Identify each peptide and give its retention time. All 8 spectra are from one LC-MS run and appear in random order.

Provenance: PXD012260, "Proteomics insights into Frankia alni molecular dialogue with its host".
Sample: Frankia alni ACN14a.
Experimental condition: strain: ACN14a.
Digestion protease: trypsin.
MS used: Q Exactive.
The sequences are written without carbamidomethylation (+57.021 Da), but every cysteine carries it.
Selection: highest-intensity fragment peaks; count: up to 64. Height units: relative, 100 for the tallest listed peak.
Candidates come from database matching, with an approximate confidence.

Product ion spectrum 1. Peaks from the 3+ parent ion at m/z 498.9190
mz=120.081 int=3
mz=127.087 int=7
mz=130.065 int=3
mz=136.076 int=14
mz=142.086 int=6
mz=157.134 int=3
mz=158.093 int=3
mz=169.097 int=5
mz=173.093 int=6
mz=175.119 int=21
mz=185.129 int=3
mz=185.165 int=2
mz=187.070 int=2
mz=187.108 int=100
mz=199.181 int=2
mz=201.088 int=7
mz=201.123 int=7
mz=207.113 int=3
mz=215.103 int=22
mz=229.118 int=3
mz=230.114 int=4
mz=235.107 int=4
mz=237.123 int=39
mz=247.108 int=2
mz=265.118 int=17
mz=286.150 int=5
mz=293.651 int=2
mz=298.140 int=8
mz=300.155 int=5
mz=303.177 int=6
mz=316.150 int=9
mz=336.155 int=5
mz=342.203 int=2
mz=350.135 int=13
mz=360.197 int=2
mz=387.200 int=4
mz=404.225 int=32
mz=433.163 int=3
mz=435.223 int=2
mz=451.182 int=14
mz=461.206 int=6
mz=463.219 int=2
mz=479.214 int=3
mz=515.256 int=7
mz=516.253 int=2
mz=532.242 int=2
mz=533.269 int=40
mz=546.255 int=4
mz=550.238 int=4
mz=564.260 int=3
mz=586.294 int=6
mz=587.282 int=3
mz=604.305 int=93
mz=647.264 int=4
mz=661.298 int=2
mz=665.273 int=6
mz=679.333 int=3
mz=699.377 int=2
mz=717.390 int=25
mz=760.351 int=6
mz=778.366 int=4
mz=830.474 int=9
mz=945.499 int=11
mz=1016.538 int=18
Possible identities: {"DVTYADLLAETQR": "99%"}
Ions assigned: {"Y immonium": 136.08, "internal LA-28": 157.13, "y1-17": 158.09, "internal AE-28": 173.09, "y1": 175.12, "internal LA": 185.13, "internal AD": 187.07, "a2": 187.11, "internal AE": 201.09, "internal VT": 201.12, "internal YA-28": 207.11, "b2": 215.10, "internal DL": 229.12, "internal TQ": 230.11, "internal YA": 235.11, "internal TY-28": 237.12, "internal TY-18": 247.11, "internal TY": 265.12, "y2-17": 286.15, "y5-18(2+)": 293.65, "b3-18": 298.14, "internal ADL": 300.16, "y2": 303.18, "b3": 316.15, "internal TYA": 336.16, "internal DLL": 342.20, "internal YAD": 350.14, "y3-17": 387.20, "y3": 404.23, "internal VTYA": 435.22, "internal TYAD": 451.18, "b4-18": 461.21, "internal YADL": 463.22, "b4": 479.21, "y4-18": 515.26, "b5-18": 532.24, "y4": 533.27, "y5-18": 586.29, "y5-17": 587.28, "y5": 604.31, "b6-18": 647.26, "b6": 665.27, "y6-18": 699.38, "y6": 717.39, "b7-18": 760.35, "b7": 778.37, "y7": 830.47, "y8": 945.50, "y9": 1016.54}
RT (min): 54.5

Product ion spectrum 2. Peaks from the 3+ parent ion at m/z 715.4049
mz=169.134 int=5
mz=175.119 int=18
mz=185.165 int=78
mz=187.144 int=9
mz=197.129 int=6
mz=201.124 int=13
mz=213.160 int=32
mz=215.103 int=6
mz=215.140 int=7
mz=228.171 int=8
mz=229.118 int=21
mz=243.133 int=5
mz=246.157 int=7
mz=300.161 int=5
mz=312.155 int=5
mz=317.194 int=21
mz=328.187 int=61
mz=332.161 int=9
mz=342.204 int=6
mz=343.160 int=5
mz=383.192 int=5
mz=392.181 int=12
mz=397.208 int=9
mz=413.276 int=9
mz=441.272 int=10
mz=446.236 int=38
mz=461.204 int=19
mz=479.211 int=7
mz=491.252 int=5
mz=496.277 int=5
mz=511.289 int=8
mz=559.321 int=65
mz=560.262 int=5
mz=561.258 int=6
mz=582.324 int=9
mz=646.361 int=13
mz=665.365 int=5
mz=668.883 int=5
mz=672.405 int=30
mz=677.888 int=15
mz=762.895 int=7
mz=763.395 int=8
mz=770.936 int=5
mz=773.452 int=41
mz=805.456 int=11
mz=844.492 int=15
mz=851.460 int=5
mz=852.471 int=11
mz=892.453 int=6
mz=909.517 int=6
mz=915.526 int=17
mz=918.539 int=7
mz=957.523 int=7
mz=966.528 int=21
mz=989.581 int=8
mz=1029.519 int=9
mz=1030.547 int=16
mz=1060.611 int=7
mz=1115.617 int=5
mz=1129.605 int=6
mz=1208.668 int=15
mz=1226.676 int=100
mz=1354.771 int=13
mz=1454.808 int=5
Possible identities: {"VIDLYSVKPVDAATLLEAAR": "99%"}
Ions assigned: {"internal PV-28": 169.13, "y1": 175.12, "a2": 185.17, "internal TL-28": 187.14, "internal PV": 197.13, "internal ID-28": 201.12, "b2": 213.16, "internal VD": 215.10, "internal TL": 215.14, "internal VK": 228.17, "internal ID": 229.12, "internal LE": 243.13, "y2": 246.16, "internal PVD": 312.16, "y3": 317.19, "b3": 328.19, "internal IDL": 342.20, "internal PVDA": 383.19, "internal DLY": 392.18, "a4": 413.28, "b4": 441.27, "y4": 446.24, "internal DLYS": 479.21, "y5": 559.32, "y13-18(2+)": 668.88, "y6": 672.41, "y13(2+)": 677.89, "y15(2+)": 770.94, "y7": 773.45, "y8": 844.49, "y16(2+)": 852.47, "y9": 915.53, "b8": 918.54, "y18-18(2+)": 957.52, "y18(2+)": 966.53, "y10": 1030.55, "y12-18": 1208.67, "y12": 1226.68, "y13": 1354.77}
RT (min): 56.4

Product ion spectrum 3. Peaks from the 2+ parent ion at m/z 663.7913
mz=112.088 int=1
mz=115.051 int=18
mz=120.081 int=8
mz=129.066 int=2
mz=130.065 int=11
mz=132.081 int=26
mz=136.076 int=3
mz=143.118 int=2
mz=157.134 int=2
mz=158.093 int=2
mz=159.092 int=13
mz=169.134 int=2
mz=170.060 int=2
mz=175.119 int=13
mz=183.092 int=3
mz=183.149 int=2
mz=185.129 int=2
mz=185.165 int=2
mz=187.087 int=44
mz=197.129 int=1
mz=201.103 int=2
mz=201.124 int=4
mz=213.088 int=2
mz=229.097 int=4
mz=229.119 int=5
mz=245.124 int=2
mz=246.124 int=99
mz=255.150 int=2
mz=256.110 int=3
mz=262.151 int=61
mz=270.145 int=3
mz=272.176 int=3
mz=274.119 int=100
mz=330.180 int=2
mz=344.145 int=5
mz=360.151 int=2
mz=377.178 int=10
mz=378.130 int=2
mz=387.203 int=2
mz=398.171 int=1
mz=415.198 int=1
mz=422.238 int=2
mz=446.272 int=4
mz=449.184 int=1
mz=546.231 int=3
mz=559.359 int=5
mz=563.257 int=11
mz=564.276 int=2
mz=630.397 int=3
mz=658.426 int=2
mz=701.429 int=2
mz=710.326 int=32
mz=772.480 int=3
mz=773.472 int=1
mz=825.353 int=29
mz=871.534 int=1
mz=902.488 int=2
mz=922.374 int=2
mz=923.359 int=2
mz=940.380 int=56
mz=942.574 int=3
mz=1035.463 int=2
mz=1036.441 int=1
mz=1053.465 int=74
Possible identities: {"SWLDDFWDSR": "99%"}
Ions assigned: {"R-17 immonium": 112.09, "F immonium": 120.08, "y1-17": 158.09, "W immonium": 159.09, "y1": 175.12, "internal LD-28": 201.12, "internal LD": 229.12, "y2-17": 245.12, "a2": 246.12, "b2-18": 256.11, "y2": 262.15, "b2": 274.12, "internal LDD": 344.15, "y3-17": 360.15, "y3": 377.18, "internal DDF": 378.13, "b3": 387.20, "internal WLD": 415.20, "internal DFW": 449.18, "y4-17": 546.23, "y4": 563.26, "y5": 710.33, "y6": 825.35, "y7-18": 922.37, "y7-17": 923.36, "y7": 940.38, "y8-18": 1035.46, "y8-17": 1036.44, "y8": 1053.47}
RT (min): 59.8

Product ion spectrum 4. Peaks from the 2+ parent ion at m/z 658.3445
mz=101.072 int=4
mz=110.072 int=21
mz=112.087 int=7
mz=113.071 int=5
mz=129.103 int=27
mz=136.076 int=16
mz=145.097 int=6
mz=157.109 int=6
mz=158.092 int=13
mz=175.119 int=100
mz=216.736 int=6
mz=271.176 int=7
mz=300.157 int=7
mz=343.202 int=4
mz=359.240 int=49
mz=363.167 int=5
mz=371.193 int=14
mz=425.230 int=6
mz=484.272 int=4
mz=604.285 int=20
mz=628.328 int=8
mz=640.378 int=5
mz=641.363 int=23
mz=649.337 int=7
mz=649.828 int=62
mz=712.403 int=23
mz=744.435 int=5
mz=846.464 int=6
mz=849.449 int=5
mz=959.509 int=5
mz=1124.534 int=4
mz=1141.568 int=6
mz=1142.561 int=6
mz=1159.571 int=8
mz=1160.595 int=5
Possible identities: {"RAELLEHYER": "98%"}
Ions assigned: {"H immonium": 110.07, "R-17 immonium": 112.09, "Y immonium": 136.08, "y1-18": 157.11, "y1-17": 158.09, "y1": 175.12, "b7(2+)": 425.23, "y4": 604.29, "prec-18(2+)": 649.34, "prec-17(2+)": 649.83, "b6": 712.40, "b7": 849.45, "y7": 959.51, "b9-17": 1124.53, "b9": 1141.57, "y9-17": 1142.56, "y9": 1159.57}
RT (min): 21.1

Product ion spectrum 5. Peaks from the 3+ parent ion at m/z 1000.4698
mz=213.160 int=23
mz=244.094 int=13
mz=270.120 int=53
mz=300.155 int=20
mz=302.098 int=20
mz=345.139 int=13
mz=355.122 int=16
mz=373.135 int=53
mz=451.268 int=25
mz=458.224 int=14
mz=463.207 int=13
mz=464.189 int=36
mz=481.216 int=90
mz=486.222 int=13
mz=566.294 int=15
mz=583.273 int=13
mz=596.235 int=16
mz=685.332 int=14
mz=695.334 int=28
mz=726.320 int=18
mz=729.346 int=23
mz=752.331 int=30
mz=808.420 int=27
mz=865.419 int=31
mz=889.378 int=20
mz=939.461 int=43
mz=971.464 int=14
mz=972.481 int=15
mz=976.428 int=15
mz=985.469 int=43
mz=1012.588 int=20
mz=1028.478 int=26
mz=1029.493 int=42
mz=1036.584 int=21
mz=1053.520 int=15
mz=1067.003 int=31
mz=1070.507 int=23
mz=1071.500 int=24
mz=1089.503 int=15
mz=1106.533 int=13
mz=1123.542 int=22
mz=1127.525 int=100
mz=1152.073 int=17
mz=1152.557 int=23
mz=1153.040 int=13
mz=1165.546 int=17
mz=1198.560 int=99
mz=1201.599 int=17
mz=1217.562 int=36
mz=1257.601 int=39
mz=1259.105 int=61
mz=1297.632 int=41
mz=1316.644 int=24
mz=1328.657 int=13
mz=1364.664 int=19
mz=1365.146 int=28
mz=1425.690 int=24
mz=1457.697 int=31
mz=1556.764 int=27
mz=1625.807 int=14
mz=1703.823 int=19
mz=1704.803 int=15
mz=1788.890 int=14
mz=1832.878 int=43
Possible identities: {"ADGEIPVNDHYYSLQVAGMMIEDLYR": "99%"}
Ions assigned: {"b3": 244.09, "internal GEI": 300.16, "internal DGE": 302.10, "a4": 345.14, "b4-18": 355.12, "b4": 373.14, "y3": 451.27, "a5": 458.22, "b5": 486.22, "y4": 566.29, "b6": 583.27, "y5": 695.33, "internal PVNDHY": 726.32, "y6": 808.42, "y7": 939.46, "y8": 1070.51, "y9": 1127.53, "b21(2+)": 1153.04, "y10": 1198.56, "b22(2+)": 1217.56, "y21(2+)": 1257.60, "y11": 1297.63, "y12": 1425.69, "y14": 1625.81, "y15": 1788.89}
RT (min): 59.4

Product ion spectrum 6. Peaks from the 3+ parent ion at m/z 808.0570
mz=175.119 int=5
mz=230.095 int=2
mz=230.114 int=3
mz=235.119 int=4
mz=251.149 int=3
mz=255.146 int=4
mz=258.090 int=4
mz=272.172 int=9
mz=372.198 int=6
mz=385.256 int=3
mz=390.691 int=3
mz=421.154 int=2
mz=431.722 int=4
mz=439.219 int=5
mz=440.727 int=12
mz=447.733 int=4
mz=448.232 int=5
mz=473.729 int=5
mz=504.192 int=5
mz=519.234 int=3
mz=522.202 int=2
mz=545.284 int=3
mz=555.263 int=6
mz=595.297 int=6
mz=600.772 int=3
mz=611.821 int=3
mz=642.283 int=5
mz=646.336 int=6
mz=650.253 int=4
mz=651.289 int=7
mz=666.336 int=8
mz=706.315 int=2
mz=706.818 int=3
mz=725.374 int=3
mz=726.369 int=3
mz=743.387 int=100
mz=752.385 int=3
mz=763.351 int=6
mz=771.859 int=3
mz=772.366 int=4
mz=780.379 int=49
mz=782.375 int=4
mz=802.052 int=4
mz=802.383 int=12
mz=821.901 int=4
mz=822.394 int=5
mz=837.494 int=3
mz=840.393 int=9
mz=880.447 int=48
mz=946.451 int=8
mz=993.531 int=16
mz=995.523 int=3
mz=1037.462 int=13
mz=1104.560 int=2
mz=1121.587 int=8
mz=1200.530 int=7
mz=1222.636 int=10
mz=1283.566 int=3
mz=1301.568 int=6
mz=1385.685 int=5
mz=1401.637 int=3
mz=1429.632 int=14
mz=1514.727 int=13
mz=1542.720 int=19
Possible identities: {"RGAYFANPCYTQIHPTCIPR": "99%"}
Ions assigned: {"y1": 175.12, "internal PC-28": 230.10, "internal TQ": 230.11, "internal HP": 235.12, "internal IH": 251.15, "y2-17": 255.15, "internal PC": 258.09, "y2": 272.17, "y6(2+)": 372.20, "y3": 385.26, "b7(2+)": 390.69, "internal PCY": 421.15, "y7-18(2+)": 431.72, "b8(2+)": 439.22, "y7(2+)": 440.73, "b4": 448.23, "b9(2+)": 519.23, "internal PCYT": 522.20, "y4": 545.28, "b5": 595.30, "b10(2+)": 600.77, "y10(2+)": 611.82, "b11-18(2+)": 642.28, "y5": 646.34, "b11(2+)": 651.29, "b6": 666.34, "b12-18(2+)": 706.32, "b12-18(2+) 13C": 706.82, "y6-18": 725.37, "y6": 743.39, "a7": 752.39, "b7-17": 763.35, "b13(2+)": 771.86, "b13(2+) 13C": 772.37, "b7": 780.38, "prec-18(3+)": 802.05, "prec-17(3+)": 802.38, "y13(2+)": 821.90, "b14(2+)": 840.39, "y7": 880.45, "y8": 993.53, "b9": 1037.46, "y9-17": 1104.56, "y9": 1121.59, "b10": 1200.53, "y10": 1222.64, "b11-18": 1283.57, "b11": 1301.57, "a12": 1401.64, "b12": 1429.63, "a13": 1514.73, "b13": 1542.72}
RT (min): 37.7

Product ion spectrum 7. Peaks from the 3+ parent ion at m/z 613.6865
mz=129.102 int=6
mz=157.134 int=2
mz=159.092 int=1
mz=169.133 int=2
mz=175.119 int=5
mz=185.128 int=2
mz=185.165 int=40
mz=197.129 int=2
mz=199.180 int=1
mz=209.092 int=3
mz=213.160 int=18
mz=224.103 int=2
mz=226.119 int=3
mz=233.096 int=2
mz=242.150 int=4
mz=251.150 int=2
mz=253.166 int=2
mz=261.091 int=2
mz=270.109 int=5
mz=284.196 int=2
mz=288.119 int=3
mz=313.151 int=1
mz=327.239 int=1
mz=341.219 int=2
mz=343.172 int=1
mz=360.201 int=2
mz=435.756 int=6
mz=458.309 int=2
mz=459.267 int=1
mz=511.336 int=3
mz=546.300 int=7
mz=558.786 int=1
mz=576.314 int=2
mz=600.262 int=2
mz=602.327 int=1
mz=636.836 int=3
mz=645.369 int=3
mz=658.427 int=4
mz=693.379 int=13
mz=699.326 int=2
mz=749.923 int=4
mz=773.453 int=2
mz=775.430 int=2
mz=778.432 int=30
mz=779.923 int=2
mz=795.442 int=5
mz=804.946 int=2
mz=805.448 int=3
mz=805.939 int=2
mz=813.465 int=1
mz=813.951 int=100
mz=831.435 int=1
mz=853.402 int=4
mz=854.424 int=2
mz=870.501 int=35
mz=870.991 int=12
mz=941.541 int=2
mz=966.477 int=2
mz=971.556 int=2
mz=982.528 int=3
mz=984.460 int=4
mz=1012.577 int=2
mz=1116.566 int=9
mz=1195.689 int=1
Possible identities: {"VLAGILRPTSGEVSVQGR": "99%"}
Ions assigned: {"internal LA-28": 157.13, "y1": 175.12, "internal LA": 185.13, "a2": 185.17, "b2": 213.16, "internal LAG": 242.15, "b3": 284.20, "b4": 341.22, "y3-17": 343.17, "y3": 360.20, "y4": 459.27, "y5": 546.30, "y11(2+)": 558.79, "y12(2+)": 636.84, "y6": 645.37, "y13(2+)": 693.38, "y14(2+)": 749.92, "y15(2+)": 778.43, "y16-18(2+)": 804.95, "y16-18(2+) 13C": 805.45, "y16(2+)": 813.95, "y8": 831.44, "y17(2+)": 870.50, "y11": 1116.57}
RT (min): 39.5

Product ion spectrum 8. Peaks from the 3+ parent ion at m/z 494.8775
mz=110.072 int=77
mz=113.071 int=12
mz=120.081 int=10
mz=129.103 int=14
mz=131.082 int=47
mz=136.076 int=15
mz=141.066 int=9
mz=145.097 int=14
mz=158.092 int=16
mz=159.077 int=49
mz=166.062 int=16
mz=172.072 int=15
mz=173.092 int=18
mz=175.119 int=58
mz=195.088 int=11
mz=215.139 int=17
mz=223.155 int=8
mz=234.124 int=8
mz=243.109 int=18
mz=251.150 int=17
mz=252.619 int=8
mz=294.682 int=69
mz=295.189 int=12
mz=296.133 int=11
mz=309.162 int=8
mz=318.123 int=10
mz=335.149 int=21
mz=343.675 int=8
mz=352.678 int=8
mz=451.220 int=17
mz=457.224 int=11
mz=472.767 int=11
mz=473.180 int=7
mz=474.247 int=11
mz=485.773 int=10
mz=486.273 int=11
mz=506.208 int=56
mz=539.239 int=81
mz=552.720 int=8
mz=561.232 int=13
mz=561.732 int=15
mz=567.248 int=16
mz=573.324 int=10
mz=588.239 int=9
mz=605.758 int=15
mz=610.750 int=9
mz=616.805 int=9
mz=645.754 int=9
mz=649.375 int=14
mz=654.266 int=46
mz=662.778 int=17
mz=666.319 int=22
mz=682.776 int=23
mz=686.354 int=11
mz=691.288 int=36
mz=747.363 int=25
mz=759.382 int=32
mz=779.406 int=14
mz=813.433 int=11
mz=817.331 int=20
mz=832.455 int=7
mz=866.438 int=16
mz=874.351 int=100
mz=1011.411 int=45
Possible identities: {"TGNAQHGYDGFCR": "99%"}
Ions assigned: {"H immonium": 110.07, "F immonium": 120.08, "a2": 131.08, "Y immonium": 136.08, "b2-18": 141.07, "y1-17": 158.09, "b2": 159.08, "internal GN": 172.07, "y1": 175.12, "internal HG": 195.09, "internal GNA": 243.11, "b6-18(2+)": 296.13, "y2-17": 318.12, "y2": 335.15, "internal HGYD": 473.18, "y8(2+)": 506.21, "y4": 539.24, "y9-18(2+)": 561.23, "y9-18(2+) 13C": 561.73, "y10(2+)": 605.76, "b12-18(2+)": 645.75, "y5": 654.27, "y11(2+)": 662.78, "y12-17(2+)": 682.78, "y12(2+)": 691.29, "y6": 817.33, "y7": 874.35, "y8": 1011.41}
Probably co-isolated: IHGATHSLVDYNR [z=3] - b2 251.15, y4 567.25, y5 666.32, y6 779.41, y7 866.44
RT (min): 19.1